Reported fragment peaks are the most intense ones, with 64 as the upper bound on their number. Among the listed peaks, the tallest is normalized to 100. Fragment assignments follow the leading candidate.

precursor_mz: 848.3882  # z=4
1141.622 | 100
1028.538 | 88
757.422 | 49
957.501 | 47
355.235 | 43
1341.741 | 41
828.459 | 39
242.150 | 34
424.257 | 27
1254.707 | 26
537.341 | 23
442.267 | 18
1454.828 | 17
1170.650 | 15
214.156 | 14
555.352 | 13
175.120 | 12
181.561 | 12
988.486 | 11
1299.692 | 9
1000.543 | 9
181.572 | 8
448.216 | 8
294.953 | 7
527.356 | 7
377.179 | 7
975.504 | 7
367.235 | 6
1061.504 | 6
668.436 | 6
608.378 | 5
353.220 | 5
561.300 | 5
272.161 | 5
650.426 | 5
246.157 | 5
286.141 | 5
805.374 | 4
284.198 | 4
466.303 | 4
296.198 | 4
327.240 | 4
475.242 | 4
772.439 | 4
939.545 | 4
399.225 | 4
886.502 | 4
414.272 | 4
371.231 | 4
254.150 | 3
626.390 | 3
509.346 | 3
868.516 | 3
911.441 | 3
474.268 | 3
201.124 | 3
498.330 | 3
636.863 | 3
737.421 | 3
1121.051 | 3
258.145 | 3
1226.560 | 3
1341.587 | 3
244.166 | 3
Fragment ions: none made
Candidates: no peptide assigned

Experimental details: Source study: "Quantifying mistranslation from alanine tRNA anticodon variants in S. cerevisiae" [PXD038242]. The sample was obtained from Saccharomyces cerevisiae. Conditions of this sample: material: cells; medium: medium lacking leucine and uracil. Digest: trypsin. Instrument: Orbitrap Eclipse; fragmentation: HCD.